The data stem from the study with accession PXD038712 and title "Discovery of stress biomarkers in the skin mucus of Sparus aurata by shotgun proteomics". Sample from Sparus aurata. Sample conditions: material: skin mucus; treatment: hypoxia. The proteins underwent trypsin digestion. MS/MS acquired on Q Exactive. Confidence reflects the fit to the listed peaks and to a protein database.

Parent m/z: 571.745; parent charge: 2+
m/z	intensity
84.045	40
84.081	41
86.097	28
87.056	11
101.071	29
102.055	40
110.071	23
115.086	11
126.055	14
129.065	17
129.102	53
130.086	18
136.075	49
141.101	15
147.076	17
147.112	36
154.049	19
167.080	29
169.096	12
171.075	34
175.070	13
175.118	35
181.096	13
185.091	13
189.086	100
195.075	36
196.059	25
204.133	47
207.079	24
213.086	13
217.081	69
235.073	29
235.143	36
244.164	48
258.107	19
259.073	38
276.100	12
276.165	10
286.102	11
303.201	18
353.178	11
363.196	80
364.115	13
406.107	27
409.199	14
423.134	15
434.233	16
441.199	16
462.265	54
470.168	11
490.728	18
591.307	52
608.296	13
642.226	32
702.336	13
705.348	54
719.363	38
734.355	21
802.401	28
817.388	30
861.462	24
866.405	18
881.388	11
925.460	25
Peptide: EM(ox)M(ox)QEVSTR
Assignment confidence: high
Explained intensity: 30%; Bond coverage: 7 of 8; Order not shown by the fragments: E1-M2
Matched peaks:
175.118  y1
276.165  y2
363.196  y3
462.265  y4
591.307  y5
719.363  y6
866.405  y7
702.336  y6-NH3
802.401  y7-CH4SO
213.086  b2-CH4SO
259.073  b2-H2O
406.107  b3-H2O
102.055  a1
423.134  internal M(ox)M(ox)Q
84.045  Imm-E-H2O
101.071  Imm-Q